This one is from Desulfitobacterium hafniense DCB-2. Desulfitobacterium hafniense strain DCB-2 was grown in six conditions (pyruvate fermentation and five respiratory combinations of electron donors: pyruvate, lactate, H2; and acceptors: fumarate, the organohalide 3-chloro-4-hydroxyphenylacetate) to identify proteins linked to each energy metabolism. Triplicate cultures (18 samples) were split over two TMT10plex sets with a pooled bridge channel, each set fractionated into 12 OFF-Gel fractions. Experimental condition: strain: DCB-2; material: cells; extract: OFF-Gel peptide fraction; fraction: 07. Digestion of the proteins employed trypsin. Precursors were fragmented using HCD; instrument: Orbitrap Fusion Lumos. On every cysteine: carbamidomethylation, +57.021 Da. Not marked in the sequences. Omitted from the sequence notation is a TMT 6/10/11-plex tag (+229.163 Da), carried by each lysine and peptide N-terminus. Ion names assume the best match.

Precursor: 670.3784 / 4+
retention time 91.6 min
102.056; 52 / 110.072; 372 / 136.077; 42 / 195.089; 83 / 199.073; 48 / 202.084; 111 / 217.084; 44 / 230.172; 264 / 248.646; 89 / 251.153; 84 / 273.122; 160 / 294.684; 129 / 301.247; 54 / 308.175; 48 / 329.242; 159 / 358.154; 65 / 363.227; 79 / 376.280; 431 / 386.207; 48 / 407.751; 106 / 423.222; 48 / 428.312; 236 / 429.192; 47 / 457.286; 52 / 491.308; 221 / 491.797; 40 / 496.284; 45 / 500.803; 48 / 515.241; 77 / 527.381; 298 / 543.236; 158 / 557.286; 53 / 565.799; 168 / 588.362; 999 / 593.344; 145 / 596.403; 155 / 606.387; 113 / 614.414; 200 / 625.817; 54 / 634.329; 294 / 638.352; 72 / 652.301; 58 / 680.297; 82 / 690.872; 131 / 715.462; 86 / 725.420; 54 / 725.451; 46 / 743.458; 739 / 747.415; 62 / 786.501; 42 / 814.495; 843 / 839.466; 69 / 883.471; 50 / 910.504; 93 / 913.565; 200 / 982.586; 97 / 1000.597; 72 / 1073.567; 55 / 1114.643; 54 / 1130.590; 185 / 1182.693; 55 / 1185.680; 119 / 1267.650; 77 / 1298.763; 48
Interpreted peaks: 376.280 = y(1) +K; 491.308 = y(2) +D; 588.362 = y(3) +P; 294.684 = y(3) 2+; 725.420 = y(4) +H; 839.466 = y(5) +N; 910.504 = y(6) +A; 1073.567 = y(7) +Y; 1130.590 = y(8) +G; 565.799 = y(8) 2+; 1267.650 = y(9) +H; 634.329 = y(9) 2+; 423.222 = y(9) 3+; 690.872 = y(10) 2+ +I; 747.415 = y(11) 2+ +I; 883.471 = y(14) 2+ +SNA; 329.242 = b(1) +V; 428.312 = b(2) +V; 527.381 = b(3) +V; 614.414 = b(4) +S; 743.458 = b(5) +E; 814.495 = b(6) +A; 913.565 = b(7) +V; 1000.597 = b(8) +S; 1114.643 = b(9) +N; 1185.680 = b(10) +A; 1298.763 = b(11) +I; 557.286 = y(8)-NH3 2+; 625.817 = y(9)-NH3 2+; 596.403 = b(4)-H2O; 725.451 = b(5)-H2O; 982.586 = b(8)-H2O; 301.247 = a(1); 715.462 = a(5); 786.501 = a(6); 195.089 = HG internal; 199.073 = SE-H2O internal; 202.084 = SN internal; 217.084 = SE internal; 251.153 = IH internal; 273.122 = SNA internal; 308.175 = IHG internal; 358.154 = HGY internal; 386.207 = SNAI internal; 429.192 = HGYA internal; 102.056 = Imm-E; 110.072 = Imm-H; 136.077 = Imm-Y; 230.172 = tag ion
Best hit: VVVSEAVSNAIIHGYANHPDK
Confidence: high
Cleavages seen: 20 of 20
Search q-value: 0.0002
From protein: Anti-sigma F factor (spoIIAB, B8FPM7)
Protein's organism: Desulfitobacterium hafniense
Neutral mass: 2677.484 Da
Order not fixed by the main ion series: none